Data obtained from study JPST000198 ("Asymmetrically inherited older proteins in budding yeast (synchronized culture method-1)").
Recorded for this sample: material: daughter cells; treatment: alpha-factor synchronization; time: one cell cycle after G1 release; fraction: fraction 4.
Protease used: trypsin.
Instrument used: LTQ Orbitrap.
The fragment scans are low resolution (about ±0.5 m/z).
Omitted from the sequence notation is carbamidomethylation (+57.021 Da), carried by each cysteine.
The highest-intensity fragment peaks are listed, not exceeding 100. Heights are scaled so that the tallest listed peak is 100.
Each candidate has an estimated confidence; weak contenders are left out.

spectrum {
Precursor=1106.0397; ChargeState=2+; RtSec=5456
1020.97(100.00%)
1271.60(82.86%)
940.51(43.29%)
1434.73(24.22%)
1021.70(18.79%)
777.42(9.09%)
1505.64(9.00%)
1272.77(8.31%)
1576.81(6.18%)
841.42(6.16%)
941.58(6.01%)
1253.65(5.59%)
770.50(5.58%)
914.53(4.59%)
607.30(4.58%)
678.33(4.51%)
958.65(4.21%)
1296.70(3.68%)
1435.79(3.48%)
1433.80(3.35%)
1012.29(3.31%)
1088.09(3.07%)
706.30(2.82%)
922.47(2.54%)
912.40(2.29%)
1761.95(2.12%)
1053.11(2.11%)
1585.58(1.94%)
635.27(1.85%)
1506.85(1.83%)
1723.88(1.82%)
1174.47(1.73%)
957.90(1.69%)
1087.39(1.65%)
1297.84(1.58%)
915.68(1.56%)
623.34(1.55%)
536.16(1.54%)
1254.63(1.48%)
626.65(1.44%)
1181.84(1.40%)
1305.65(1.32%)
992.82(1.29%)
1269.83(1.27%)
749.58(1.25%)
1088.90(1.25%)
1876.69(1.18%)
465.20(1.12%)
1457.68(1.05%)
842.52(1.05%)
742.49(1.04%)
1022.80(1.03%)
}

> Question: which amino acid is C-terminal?
K, that is, lysine.

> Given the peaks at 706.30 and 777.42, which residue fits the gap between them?
For a gap of 71.12, the match is alanine (A), with residue mass 71.04.

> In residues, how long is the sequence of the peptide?
Its length is 21 residues.

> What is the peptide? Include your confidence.
AVPGYFAAYPSEGFQGLDSTK[+6.0201]
Certainty: 99%
Next best: none found

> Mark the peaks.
[(958.65, "y_9"), (1271.60, "y_12"), (1434.73, "y_13"), (1505.64, "y_14"), (1576.81, "y_15"), (1020.97, "y_19 2+"), (706.30, "b_7"), (777.42, "b_8"), (940.51, "b_9"), (1457.68, "b_14"), (922.47, "b_9-H2O"), (607.30, "a_6"), (678.33, "a_7"), (912.40, "a_9"), (1272.77, "y_12 isotope"), (1435.79, "y_13 isotope")]

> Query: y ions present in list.
y9, y12, y13, y14, y15 and y19.

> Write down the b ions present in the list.
b7, b8, b9 and b14.

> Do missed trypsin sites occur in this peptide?
Zero missed sites.

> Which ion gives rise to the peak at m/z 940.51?
m/z 940.51, ion b_9, the first 9 residues (AVPGYFAAY), charge 1+.